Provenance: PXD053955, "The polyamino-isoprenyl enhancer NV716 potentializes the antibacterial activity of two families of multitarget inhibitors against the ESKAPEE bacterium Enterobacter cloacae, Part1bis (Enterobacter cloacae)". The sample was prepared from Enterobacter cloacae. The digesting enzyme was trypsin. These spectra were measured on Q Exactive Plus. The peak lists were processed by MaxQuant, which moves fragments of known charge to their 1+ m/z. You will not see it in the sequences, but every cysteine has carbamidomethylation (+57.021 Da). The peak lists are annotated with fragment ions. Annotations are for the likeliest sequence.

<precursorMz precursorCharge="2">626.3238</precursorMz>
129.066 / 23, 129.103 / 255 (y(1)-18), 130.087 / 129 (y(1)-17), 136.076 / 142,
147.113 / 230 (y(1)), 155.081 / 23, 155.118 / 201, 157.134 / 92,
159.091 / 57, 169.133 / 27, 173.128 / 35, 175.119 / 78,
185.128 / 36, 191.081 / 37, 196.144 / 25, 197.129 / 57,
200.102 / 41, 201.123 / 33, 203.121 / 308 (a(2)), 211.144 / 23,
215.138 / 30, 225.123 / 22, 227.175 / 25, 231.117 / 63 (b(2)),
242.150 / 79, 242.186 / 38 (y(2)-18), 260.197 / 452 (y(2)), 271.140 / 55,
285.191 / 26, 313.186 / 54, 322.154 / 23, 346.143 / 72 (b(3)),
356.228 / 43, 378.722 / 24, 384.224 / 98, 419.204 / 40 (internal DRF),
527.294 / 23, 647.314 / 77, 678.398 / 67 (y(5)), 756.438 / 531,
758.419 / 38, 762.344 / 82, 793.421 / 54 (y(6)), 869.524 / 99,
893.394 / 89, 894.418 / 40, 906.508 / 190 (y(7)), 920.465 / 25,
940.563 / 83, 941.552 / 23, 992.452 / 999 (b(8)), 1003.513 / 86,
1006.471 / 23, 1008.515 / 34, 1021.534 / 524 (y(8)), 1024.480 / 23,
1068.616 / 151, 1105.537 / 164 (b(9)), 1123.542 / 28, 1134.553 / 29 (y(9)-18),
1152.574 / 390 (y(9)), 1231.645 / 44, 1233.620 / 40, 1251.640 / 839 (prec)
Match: VMDLDRFDLK
Match confidence: very strong, 99%
PTMs: none; Chemical formula: C55H90N14O17S; Calculated monoisotopic mass: 1250.6329 Da; Precursor mass error: +0.1 ppm; Matched intensity: 62%; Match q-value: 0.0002; Protein: Catalase-peroxidase (katG, A0A7H8UBD6); Residues: 717-726